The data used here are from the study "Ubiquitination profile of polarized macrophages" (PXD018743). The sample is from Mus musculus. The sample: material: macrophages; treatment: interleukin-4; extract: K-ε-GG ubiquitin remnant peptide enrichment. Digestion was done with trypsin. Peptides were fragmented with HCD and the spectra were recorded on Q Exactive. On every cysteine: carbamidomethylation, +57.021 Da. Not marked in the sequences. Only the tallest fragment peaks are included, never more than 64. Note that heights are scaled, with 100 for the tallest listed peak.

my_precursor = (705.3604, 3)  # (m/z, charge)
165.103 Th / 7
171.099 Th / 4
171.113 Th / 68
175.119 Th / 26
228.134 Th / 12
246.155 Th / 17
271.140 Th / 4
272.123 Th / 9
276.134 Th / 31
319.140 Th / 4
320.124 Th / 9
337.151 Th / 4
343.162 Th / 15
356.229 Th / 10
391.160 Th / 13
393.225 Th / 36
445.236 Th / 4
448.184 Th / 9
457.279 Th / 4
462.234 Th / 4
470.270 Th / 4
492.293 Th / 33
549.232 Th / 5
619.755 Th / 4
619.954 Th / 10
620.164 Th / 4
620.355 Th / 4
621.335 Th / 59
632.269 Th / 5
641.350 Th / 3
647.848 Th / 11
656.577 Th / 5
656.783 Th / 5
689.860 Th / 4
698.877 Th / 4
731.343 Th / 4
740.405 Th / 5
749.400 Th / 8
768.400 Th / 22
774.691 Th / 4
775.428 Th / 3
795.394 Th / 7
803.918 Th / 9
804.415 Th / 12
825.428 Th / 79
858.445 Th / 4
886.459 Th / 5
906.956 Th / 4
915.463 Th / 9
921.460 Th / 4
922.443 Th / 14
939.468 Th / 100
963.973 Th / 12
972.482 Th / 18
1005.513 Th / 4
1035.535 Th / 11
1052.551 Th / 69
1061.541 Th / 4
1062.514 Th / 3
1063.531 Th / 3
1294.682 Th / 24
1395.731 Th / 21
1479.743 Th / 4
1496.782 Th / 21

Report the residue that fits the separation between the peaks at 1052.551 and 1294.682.
Gap 242.131: lysine (K) with a diglycine remnant of ubiquitin, residue mass 242.138.

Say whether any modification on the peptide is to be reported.
Yes, the peptide carries a diglycine remnant of ubiquitin on K9.

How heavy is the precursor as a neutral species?
2113.059 Da. Working: subtract the proton mass 1.00728 from the m/z, then multiply by 3.

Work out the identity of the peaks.
y1 +R: 175.119
y2 +A: 246.155
y3 +F: 393.225
y4 +V: 492.293
y5 +E: 621.335
y6 +F: 768.400
y7 +G: 825.428
y8 +N: 939.468
y9 +L: 1052.551
y10 +K[GG]: 1294.682
y10²⁺: 647.848
y11 +T: 1395.731
y12 +T: 1496.782
y14²⁺ +FQ: 886.459
y16²⁺ +GD: 972.482
b2 +AV: 171.113
b3 +G: 228.134
b4 +D: 343.162
b9: 1062.514
y8-H2O: 921.460
y8-NH3: 922.443
y9-NH3: 1035.535
y11-NH3²⁺: 689.860
y13-H2O²⁺: 803.918
y13-NH3²⁺: 804.415
y16-NH3²⁺: 963.973
int. VGD: 272.123
int. FQ: 276.134
int. NGF: 319.140
int. GDF: 320.124
int. K[GG]L: 356.229
int. DFQ: 391.160
int. GDFQ: 448.184
int. TK[GG]L: 457.279
int. K[GG]LN: 470.270

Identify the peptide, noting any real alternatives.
{"AVGDFQTTK[GG]LNGFEVFAR": "99%"}

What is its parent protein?
Integrin alpha-V (Itgav, P43406), residues 352 to 369.